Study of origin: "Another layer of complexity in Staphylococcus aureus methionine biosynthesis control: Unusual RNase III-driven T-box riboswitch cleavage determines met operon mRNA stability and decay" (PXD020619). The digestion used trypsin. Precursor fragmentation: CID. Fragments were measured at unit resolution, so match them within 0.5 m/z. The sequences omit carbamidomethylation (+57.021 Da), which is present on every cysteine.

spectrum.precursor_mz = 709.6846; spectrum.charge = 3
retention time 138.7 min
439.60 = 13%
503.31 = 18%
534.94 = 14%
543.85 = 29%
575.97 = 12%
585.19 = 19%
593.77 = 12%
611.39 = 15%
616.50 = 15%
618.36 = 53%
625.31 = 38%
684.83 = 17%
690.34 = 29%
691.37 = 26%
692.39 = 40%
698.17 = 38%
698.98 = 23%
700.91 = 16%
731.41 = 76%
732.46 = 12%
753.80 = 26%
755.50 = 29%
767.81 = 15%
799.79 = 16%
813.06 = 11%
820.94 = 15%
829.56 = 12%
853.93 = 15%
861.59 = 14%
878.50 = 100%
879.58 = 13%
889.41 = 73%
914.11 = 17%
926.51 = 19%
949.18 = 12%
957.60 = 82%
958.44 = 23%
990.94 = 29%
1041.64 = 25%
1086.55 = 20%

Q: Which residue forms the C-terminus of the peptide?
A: Lysine (K).

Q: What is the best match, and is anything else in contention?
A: VNSWKDVEQYFLDNIEK
Match confidence: 0.99

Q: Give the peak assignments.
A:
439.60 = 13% [n/a]
503.31 = 18% [y4]
534.94 = 14% [b9-18^2]
543.85 = 29% [b9^2]
575.97 = 12% [n/a]
585.19 = 19% [y9^2]
593.77 = 12% [n/a]
611.39 = 15% [n/a]
616.50 = 15% [b10-18^2]
618.36 = 53% [y5]
625.31 = 38% [b10^2]
684.83 = 17% [n/a]
690.34 = 29% [n/a]
691.37 = 26% [n/a]
692.39 = 40% [n/a]
698.17 = 38% [n/a]
698.98 = 23% [n/a]
700.91 = 16% [n/a]
731.41 = 76% [y6]
732.46 = 12% [y6+i]
753.80 = 26% [n/a]
755.50 = 29% [b12^2]
767.81 = 15% [n/a]
799.79 = 16% [n/a]
813.06 = 11% [b13^2]
820.94 = 15% [y13^2]
829.56 = 12% [b7]
853.93 = 15% [n/a]
861.59 = 14% [n/a]
878.50 = 100% [y7]
879.58 = 13% [y7+i]
889.41 = 73% [n/a]
914.11 = 17% [y14^2]
926.51 = 19% [b15^2]
949.18 = 12% [n/a]
957.60 = 82% [y15^2]
958.44 = 23% [n/a]
990.94 = 29% [b16^2]
1041.64 = 25% [y8]
1086.55 = 20% [b9]

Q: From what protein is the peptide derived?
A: Putative 5'(3')-deoxyribonucleotidase (SAV0725, P66840), residues 164 to 180.